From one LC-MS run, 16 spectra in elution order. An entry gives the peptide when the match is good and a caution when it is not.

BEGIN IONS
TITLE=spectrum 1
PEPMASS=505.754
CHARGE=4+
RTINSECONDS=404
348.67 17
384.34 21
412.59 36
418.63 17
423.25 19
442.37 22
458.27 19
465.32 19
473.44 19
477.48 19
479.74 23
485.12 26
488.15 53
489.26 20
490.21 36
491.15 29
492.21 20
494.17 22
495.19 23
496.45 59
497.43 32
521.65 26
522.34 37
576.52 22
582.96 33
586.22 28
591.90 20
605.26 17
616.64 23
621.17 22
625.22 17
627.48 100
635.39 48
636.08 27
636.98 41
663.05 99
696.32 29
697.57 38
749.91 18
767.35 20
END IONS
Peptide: SVRDPERPGTSAAC[Propionamide]VEFK
Estimated probability: 0.75
Other possibilities: anything else, 0.25
Ion assignments:
y3+ 423.25
y4+ 522.34
y5+ 696.32
y6+ 767.35
y6++ 384.34
b4+ 458.27
b11++ 591.90
b12++ 627.48
b13++ 663.05
b14++ 749.91

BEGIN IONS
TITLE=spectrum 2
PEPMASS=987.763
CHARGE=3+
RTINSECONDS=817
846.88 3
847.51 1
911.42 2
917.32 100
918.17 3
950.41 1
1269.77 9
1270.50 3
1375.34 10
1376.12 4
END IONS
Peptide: none found

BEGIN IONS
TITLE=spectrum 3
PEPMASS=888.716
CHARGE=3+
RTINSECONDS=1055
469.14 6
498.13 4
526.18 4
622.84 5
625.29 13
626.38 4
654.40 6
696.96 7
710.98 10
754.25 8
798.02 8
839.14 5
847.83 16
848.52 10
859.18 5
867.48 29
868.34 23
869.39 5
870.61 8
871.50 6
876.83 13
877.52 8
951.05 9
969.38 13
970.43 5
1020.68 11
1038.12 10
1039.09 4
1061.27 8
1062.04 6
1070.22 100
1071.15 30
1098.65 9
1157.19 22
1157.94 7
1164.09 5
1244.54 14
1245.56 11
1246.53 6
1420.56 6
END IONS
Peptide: unknown

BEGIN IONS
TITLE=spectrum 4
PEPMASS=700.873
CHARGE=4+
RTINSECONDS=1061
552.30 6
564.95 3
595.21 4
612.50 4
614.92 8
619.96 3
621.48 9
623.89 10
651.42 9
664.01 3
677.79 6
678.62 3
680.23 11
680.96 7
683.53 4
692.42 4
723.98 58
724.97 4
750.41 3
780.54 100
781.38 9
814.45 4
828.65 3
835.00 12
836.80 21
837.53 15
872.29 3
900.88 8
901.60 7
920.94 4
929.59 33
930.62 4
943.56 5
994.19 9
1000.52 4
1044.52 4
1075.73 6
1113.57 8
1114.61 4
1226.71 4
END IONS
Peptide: GLKPGVVYEGQLISIQ[Deamidated]QYGHQEVTR
Estimated probability: 0.30
Other possibilities: GLKPGVVYEGQLISIQQ[Deamidated]YGHQEVTR, 0.30; GLKPGVVYEGQLISIQQYGHQ[Deamidated]EVTR, 0.25; anything else, 0.15
Ion assignments under the best match:
y10++ 623.89
y11++ 680.23
y12++ 723.98
y13++ 780.54
y15++ 900.88
y16++ 929.59
y17++ 994.19
y18++ 1075.73
y22+++ 835.00
b6+ 552.30
b7+ 651.42
b8+ 814.45
b9+ 943.56
b10+ 1000.52
b11++ 564.95
b12++ 621.48
b13++ 677.79

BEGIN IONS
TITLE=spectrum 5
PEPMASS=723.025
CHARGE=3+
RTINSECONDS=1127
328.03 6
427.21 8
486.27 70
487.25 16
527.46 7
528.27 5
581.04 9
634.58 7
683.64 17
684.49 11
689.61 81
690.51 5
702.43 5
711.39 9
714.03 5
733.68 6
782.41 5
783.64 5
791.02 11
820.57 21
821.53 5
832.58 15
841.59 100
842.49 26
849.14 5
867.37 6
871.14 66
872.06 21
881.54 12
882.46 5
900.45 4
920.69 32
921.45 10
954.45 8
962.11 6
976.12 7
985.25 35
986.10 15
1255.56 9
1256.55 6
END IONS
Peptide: unidentified

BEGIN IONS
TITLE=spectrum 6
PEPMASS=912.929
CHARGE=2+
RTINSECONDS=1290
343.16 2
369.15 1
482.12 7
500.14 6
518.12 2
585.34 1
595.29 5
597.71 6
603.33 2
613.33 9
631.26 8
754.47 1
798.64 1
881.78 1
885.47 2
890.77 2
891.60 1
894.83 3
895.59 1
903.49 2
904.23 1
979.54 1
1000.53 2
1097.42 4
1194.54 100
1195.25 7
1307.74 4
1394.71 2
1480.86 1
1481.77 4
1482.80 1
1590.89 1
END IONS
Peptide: ISETSLPPDMYEC[Propionamide]LR
Estimated probability: 0.70
Other possibilities: anything else, 0.30
Ion assignments:
y5+ 754.47
y6+ 885.47
y8+ 1097.42
y9+ 1194.54
y9++ 597.71
y10+ 1307.74
y11+ 1394.71
b5+ 518.12
b6+ 631.26
b5-H2O+ 500.14
b6-H2O+ 613.33

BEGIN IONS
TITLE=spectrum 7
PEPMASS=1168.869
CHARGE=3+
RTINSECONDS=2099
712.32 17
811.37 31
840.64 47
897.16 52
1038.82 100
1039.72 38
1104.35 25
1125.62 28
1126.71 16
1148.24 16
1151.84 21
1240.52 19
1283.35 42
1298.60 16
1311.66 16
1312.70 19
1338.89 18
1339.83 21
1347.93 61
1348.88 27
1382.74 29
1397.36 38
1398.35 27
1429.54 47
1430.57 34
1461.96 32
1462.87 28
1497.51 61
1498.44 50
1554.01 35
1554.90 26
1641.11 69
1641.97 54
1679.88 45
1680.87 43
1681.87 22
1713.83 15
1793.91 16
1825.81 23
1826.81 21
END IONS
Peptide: no peptide assigned

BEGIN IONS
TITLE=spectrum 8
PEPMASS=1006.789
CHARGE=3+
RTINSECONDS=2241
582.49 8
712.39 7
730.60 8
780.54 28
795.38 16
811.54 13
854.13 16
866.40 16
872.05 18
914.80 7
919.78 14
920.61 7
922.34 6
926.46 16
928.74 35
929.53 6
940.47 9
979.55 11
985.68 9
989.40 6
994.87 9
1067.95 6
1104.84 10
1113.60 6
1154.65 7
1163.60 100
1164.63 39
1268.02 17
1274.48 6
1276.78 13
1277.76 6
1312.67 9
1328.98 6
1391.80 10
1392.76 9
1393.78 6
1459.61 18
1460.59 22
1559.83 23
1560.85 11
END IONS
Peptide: none found

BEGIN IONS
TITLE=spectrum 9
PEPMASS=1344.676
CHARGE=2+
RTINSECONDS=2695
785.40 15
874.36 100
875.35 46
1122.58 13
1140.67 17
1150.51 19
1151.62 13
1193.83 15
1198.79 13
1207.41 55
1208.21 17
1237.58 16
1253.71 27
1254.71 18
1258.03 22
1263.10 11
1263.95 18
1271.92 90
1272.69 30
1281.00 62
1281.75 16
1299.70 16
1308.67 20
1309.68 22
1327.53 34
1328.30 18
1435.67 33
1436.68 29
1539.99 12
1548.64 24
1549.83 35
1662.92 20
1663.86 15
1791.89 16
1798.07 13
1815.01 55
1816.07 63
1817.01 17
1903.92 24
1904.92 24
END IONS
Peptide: RMPC[Carbamidomethyl]AE[Methyl]DYLSVVLNQLC[Carbamidomethyl]VLHEK
Estimated probability: 0.20
Other possibilities: R[Methyl]MPC[Carbamidomethyl]AEDYLSVVLNQLC[Carbamidomethyl]VLHEK, 0.10; RMPC[Carbamidomethyl]AED[Methyl]YLSVVLNQLC[Carbamidomethyl]VLHEK, 0.10; anything else, 0.60
Ion assignments under the best match:
y6+ 785.40
y9+ 1140.67
y10+ 1253.71
y15+ 1815.01
b7+ 874.36
b9+ 1150.51
b10+ 1237.58
b12+ 1435.67
b13+ 1548.64
b14+ 1662.92
b16+ 1903.92
b20++ 1207.41
b21++ 1271.92
y9-H2O+ or a9+ 1122.58
b7+ iso1 875.35
b9+ iso1 1151.62
y10+ iso1 1254.71
b12+ iso1 1436.68
b14+ iso1 1663.86
y15+ iso1 1816.07
b16+ iso1 1904.92

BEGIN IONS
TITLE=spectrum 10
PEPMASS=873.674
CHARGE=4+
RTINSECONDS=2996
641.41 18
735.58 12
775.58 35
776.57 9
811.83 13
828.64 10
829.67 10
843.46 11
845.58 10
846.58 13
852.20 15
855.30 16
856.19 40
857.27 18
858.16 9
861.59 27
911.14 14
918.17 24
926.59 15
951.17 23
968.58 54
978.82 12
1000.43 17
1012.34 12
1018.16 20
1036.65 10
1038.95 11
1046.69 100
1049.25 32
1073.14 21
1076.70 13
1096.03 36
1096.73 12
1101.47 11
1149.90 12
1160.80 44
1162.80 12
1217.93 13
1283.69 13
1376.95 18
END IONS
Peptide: TYGVRPSTETYDVYC[Propionamide]FVDRLEGEVFFATR
Estimated probability: 0.35
Other possibilities: anything else, 0.65
Ion assignments:
y5+ 641.41
y8+ 926.59
y14++ 843.46
y16++ 1012.34
b13++ 735.58
b19++ 1162.80
b19+++ 775.58
b21++ 1283.69
b21+++ 856.19
b23++ 1376.95
b25+++ 1000.43
b26+++ 1049.25
b27+++ 1073.14
b16-H2O++ 968.58
b17-H2O++ 1018.16

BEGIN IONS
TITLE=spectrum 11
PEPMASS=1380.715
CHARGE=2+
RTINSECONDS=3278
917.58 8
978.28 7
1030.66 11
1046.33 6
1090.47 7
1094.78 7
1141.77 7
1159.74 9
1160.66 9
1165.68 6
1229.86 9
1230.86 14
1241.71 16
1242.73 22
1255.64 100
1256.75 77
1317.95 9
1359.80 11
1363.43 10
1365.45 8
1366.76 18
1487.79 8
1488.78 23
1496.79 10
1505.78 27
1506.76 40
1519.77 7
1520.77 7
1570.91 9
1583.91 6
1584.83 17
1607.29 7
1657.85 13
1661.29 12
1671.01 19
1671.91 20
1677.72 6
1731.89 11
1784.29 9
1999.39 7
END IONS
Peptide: unknown

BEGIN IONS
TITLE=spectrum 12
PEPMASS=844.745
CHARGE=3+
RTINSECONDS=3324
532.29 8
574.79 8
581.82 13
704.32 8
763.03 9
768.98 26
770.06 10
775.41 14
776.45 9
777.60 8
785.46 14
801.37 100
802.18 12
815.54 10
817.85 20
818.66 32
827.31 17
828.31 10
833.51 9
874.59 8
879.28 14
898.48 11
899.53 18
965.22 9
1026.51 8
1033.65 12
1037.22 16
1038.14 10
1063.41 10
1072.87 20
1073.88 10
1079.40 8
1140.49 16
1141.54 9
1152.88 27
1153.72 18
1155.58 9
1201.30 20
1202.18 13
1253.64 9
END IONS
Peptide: none found

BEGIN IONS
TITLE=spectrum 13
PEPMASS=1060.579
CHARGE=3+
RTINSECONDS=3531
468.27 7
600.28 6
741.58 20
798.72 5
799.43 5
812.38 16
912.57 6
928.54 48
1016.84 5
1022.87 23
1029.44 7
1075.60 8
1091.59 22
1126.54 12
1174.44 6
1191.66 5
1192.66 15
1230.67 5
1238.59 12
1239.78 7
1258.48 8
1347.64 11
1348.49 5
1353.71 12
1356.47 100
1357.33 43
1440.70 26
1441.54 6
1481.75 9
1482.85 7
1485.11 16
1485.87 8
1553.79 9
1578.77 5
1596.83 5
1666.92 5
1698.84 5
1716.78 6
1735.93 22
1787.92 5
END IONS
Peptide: no reliable match

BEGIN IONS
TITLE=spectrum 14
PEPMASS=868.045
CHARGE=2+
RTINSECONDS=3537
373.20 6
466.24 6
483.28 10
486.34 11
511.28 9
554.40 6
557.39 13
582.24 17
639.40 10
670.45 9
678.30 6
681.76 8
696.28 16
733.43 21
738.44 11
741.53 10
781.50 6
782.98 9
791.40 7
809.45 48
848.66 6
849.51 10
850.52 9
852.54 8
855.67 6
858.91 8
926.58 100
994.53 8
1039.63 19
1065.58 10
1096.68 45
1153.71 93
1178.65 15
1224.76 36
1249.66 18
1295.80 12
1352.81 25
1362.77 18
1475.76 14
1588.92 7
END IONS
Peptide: no reliable match

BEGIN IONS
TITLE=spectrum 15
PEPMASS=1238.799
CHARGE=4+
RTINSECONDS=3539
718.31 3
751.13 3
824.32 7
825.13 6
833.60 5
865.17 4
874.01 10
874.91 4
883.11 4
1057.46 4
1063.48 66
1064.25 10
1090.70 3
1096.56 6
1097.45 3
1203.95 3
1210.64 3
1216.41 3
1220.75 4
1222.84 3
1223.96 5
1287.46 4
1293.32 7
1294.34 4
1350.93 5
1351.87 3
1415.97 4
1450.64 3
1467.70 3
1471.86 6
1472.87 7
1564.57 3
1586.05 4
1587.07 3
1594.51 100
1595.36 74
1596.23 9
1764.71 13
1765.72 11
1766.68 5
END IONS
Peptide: FYQIEGDRYDYNTVPFNEDDPMSWTEDYLAWWPKPMEFR picked at isotope +1
Estimated probability: 0.45
Other possibilities: FYQIEGDRYDYNTVPFN[Deamidated]EDDPMSWTEDYLAWWPKPMEFR, 0.25; anything else, 0.30
Ion assignments under the best match:
y8+ 1090.70
y20++ 1293.32
y21++ 1350.93
y25++ 1594.51
y25+++ 1063.48
b10+ 1287.46
b11+ 1450.64
b12+ 1564.57
b13++ 833.60
b14+ 1764.71
b14++ 883.11
b14-H2O++ 874.01
b14+ iso1 1765.72

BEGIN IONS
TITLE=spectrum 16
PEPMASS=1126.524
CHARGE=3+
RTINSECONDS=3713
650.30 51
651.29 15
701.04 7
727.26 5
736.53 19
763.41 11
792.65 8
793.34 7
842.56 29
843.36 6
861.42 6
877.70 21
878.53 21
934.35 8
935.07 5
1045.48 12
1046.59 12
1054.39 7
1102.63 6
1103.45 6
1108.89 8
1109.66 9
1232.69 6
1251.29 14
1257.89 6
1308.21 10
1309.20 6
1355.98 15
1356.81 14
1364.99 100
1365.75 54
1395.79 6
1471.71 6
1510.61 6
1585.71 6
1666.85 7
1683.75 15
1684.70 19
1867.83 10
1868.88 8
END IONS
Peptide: QPNC[Carbamidomethyl]D[Methyl]DPETEEAALVAIDYINQNLPWGYK
Estimated probability: 0.10
Other possibilities: QPNC[Carbamidomethyl]DD[Methyl]PETEEAALVAIDYINQNLPWGYK, 0.10; QPNC[Carbamidomethyl]DDPE[Methyl]TEEAALVAIDYINQNLPWGYK, 0.05; anything else, 0.75
Ion assignments under the best match:
y5+ 650.30
y6+ 763.41
y10+ 1232.69
y11+ 1395.79
b13+ 1471.71
b13++ 736.53
b15+ 1683.75
b15++ 842.56
b17+ 1867.83
b17++ 934.35
b22++ 1251.29
b23++ 1308.21
b24++ 1364.99
y9-NH3+ 1102.63
b6-NH3+ 727.26
b9-NH3+ 1054.39
b16++ or y7+ 877.70
y5+ iso1 651.29
b15+ iso1 1684.70
b17+ iso1 1868.88

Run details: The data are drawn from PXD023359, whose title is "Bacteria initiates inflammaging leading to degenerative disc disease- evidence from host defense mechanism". organism=Homo sapiens. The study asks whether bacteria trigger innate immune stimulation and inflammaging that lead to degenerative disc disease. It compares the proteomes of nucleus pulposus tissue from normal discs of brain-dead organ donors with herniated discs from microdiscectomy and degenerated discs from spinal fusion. Sample conditions: clinical group: herniated disc. Enzyme used for proteolysis: trypsin. Mass spectrometer: LTQ Orbitrap Velos. Fragmentation method: CID. Expect fragment mass errors of up to 0.5 m/z.